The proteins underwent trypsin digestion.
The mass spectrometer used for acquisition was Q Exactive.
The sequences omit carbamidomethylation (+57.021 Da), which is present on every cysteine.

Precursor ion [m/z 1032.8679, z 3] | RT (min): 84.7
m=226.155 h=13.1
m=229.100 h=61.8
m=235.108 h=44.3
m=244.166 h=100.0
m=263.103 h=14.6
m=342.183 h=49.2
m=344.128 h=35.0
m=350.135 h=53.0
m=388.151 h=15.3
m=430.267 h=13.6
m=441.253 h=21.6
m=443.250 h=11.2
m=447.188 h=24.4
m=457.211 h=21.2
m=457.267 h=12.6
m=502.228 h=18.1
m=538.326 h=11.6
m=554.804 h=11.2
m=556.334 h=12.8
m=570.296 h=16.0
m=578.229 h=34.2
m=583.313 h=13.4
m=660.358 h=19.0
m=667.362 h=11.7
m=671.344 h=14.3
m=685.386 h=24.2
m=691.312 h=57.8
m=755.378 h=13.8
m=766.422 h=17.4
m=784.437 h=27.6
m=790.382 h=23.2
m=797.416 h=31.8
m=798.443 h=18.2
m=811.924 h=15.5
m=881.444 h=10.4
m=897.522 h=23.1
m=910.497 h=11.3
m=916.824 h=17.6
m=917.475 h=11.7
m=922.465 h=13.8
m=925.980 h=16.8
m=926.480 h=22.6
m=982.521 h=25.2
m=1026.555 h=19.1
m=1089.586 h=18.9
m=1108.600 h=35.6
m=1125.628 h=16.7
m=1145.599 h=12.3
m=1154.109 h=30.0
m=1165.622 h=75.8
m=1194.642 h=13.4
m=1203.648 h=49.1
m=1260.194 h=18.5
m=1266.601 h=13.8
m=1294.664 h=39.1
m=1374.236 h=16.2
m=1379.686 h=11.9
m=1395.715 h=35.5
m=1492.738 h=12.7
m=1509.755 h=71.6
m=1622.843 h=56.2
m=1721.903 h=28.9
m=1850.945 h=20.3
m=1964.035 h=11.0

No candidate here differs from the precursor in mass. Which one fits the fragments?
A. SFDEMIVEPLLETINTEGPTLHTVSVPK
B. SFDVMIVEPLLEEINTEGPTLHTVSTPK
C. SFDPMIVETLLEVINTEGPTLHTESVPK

C.

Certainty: 99%
Peak labels:
226.155	y2-18
229.100	PM internal
235.108	b2
244.166	y2
263.103	FD internal
342.183	PMI internal
344.128	DPM internal
350.135	b3
430.267	y4
441.253	PMIV internal
443.250	IVET internal
447.188	b4
457.211	DPMI internal
457.267	ETLL internal
554.804	y10^2
570.296	PMIVE internal
578.229	b5
583.313	y11^2
660.358	y6
671.344	PMIVET internal
691.312	b6
755.378	y14^2
790.382	b7
797.416	y7
811.924	y15^2
910.497	y8
925.980	y17^2
926.480	y17^2 iso1
982.521	y18^2
1089.586	y20^2
1108.600	y10
1145.599	y21-17^2
1154.109	y21^2
1165.622	y11
1194.642	y22-18^2
1203.648	y22^2
1260.194	y23^2
1294.664	y12
1374.236	y25^2
1395.715	y13
1492.738	y14-17
1509.755	y14
1622.843	y15
1721.903	y16
1850.945	y17
1964.035	y18